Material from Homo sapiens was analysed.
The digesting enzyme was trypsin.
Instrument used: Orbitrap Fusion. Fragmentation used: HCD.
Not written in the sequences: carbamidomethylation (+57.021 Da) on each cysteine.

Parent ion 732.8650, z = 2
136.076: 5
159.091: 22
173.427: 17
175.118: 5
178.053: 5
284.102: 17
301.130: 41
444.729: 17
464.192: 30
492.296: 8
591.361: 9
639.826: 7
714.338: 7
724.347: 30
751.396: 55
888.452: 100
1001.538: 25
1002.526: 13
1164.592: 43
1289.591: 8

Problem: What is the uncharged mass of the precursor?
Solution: Multiplying (m/z − 1.00728) by 2 gives a neutral mass of 1463.715 Da.

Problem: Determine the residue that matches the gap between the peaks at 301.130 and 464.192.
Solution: The residue mass of tyrosine (Y) is 163.063, which matches the gap of 163.062.

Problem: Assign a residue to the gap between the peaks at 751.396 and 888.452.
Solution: The separation is 137.056, consistent with histidine (H) at residue mass 137.059.

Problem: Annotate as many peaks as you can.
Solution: y1 +R (175.12); y4 +FGI (492.30); y5 +V (591.36); y6 +C (751.40); y7 +H (888.45); y7++ (444.73); y8 +I (1001.54); y9 +Y (1164.59); y10++ +N (639.83); b2 +WN (301.13); b3 +Y (464.19); b5 +IH (714.34); b2-NH3 (284.10); precursor-NH3++ (724.35); imm. Y (136.08); imm. W (159.09)

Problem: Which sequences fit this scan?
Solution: WNYIHCVFGIR (confident, 99%)

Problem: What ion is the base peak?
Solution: The ion at m/z 888.452 is y7, corresponding to the last 7 residues (HCVFGIR), charge 1+.